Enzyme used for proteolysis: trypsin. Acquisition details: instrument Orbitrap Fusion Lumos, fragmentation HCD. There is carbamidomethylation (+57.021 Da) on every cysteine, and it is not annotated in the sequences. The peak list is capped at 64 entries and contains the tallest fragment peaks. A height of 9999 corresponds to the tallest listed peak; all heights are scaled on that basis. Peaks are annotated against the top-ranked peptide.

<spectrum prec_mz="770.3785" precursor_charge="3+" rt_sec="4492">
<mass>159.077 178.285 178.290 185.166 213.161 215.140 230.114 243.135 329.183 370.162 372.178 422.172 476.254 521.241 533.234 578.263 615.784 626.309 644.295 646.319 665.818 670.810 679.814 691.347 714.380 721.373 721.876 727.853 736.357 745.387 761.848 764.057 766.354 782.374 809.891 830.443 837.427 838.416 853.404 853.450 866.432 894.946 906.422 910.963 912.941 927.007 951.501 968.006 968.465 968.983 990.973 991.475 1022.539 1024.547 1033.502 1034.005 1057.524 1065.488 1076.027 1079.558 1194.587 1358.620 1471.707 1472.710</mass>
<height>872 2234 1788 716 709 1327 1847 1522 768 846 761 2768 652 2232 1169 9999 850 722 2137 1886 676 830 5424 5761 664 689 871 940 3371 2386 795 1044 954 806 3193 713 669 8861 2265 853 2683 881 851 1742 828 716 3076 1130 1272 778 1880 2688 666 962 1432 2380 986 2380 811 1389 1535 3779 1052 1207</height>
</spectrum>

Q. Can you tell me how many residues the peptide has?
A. A total of 22 residues.

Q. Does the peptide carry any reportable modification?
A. Negative.

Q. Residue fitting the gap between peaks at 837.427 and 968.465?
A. Observed difference: 131.038. Matching residue: methionine (M). Residue mass: 131.040.

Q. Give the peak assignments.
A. 422.172 y(3) +CDK, 521.241 y(4) +V, 578.263 y(5) +G, 691.347 y(6) +L, 838.416 y(7) +F, 951.501 y(8) +L, 476.254 y(8)^2+, 1022.539 y(9) +A, 1079.558 y(10) +G, 1194.587 y(11) +D, 1472.710 y(13) +MF, 990.973 y(18)^2+, 1076.027 y(20)^2+ +AV, 159.077 b(2) +SA, 230.114 b(3) +A, 329.183 b(4) +V, 837.427 b(9), 968.465 b(10) +M, 615.784 b(12)^2+ +FD, 644.295 b(13)^2+ +G, 1358.620 b(14) +A, 679.814 b(14)^2+, 1471.707 b(15) +L, 736.357 b(15)^2+, 809.891 b(16)^2+ +F, 866.432 b(17)^2+ +L, 894.946 b(18)^2+ +G, 853.404 y(15)-18^2+, 670.810 b(14)-18^2+, 991.475 y(18)^2+ M+1

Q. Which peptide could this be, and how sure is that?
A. SAAVGLSHNMFDGALFLGVCDK
Assignment confidence: 99%

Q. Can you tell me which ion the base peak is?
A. That's y(5) at m/z 578.263, in other words the last 5 residues (GVCDK), charge 1+.

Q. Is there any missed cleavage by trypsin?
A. Missed sites: 0.